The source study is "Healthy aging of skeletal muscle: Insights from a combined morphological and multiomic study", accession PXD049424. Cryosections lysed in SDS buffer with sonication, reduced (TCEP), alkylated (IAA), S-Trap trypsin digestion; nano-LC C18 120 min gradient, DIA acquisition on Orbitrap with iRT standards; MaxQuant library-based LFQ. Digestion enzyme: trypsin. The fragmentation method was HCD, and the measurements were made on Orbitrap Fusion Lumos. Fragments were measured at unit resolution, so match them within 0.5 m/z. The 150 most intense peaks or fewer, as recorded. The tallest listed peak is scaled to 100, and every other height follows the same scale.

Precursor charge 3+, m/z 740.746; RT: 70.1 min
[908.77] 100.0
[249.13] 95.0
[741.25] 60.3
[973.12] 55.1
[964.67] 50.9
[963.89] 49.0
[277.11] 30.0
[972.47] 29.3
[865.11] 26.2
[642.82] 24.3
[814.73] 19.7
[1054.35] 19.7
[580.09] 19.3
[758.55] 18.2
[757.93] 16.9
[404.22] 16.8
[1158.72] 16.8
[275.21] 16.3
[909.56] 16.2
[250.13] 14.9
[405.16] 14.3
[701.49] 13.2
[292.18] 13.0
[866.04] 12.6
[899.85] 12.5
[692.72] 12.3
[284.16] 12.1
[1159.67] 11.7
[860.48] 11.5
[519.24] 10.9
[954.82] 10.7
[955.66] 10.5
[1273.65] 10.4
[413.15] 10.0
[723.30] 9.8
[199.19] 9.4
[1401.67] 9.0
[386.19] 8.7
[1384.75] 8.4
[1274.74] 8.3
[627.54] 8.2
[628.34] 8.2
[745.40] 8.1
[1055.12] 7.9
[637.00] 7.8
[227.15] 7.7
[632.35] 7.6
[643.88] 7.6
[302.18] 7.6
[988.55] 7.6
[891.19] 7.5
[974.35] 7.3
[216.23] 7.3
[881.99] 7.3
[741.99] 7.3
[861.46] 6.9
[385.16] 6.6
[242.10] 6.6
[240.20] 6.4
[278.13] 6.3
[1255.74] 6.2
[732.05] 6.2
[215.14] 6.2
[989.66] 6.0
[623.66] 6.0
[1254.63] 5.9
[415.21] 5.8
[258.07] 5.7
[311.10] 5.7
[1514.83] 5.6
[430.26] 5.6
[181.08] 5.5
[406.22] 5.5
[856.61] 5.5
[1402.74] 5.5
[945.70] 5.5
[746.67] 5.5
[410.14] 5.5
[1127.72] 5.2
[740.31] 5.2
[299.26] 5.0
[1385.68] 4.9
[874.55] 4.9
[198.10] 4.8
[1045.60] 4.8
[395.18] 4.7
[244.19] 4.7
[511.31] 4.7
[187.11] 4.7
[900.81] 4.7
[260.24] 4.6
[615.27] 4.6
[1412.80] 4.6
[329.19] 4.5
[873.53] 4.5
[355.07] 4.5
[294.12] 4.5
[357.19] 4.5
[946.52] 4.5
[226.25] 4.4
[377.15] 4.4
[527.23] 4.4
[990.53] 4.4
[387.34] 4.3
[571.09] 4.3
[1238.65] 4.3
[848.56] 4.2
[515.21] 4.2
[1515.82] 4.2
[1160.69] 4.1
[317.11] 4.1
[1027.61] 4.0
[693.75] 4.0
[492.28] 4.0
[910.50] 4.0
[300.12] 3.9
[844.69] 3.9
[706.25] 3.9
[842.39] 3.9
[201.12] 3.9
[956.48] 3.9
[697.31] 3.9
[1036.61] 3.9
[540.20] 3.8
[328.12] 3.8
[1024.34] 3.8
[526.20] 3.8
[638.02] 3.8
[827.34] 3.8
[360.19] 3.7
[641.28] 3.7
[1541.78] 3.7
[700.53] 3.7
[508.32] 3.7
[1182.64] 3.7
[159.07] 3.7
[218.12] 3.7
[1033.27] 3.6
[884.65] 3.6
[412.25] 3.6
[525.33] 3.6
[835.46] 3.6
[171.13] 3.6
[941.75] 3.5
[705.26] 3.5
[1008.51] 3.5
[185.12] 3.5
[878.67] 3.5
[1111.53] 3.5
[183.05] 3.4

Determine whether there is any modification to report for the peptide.
No, none to report.

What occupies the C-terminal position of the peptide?
K (lysine).

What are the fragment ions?
275.21 is y2 +KK, 404.22 is y3 +E, 519.24 is y4 +D, 632.35 is y5 +L, 745.40 is y6 +L, 860.48 is y7 +D, 988.55 is y8 +K, 1158.72 is y10 +GL, 580.09 is y10²⁺, 1273.65 is y11 +D, 1401.67 is y12 +Q, 701.49 is y12²⁺, 1514.83 is y13 +L, 757.93 is y13²⁺, 814.73 is y14²⁺ +L, 865.11 is y15²⁺ +T, 972.47 is y17²⁺ +QS, 1054.35 is y18²⁺ +Y, 277.11 is b2 +LY, 492.28 is b4 +QS, 386.19 is y3-H2O, 615.27 is y5-NH3, 1384.75 is y12-NH3, 964.67 is b17-H2O²⁺, 249.13 is a2, 377.15 is a3, 908.77 is y16²⁺ or b16²⁺, 861.46 is y7+i, 989.66 is y8+i, 1159.67 is y10+i, 1274.74 is y11+i, 1385.68 is y12-NH3+i, 1402.74 is y12+i, 1515.82 is y13+i

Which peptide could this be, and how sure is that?
LYQSTLLQDGLKDLLDEKK - very strong

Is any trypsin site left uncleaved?
2 left uncut: after K12 and K18.

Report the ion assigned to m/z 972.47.
m/z 972.47 is labelled y17²⁺, which refers to the last 17 residues (QSTLLQDGLKDLLDEKK), charge 2+.

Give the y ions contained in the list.
y2, y3, y4, y5, y6, y7, y8, y10, y11, y12, y13, y14, y15, y17 and y18.